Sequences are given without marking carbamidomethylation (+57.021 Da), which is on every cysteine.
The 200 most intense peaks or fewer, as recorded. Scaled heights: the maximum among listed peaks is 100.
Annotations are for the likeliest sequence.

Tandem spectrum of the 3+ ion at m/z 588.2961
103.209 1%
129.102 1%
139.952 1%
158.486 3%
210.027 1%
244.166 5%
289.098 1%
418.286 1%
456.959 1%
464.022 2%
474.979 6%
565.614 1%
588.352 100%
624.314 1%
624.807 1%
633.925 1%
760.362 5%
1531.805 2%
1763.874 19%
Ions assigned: 129.102 -> y1-H2O; 244.166 -> y2; 289.098 -> b3; 624.314 -> y11++; 760.362 -> b14++; 1531.805 -> y14
First choice: ACGVKGIRPGAYCEPK
Confidence: 90%
Modified residues: only the fixed ones; Elemental formula: C75H123N23O22S2; Calculated monoisotopic mass: 1761.8654 Da; Precursor error: +0.6 ppm; Cleavages seen: 4 of 15; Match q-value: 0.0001; Order taken from the database: A1-C2, V4-K5, G6-E14, P15-K16

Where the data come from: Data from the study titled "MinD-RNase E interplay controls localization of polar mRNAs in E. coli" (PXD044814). Species of origin: Escherichia coli. Recorded for this sample: strain: chi1488 (minicell-producing); material: minicells (cell poles); extract: anti-GFP pull-down of MS2-GFP-bound RNA, on-bead tryptic digest. The digest was prepared with trypsin. The measurements were made on Q Exactive Plus. These are deconvoluted peaks, so an ion of higher charge, the precursor included, can appear at its 1+ m/z.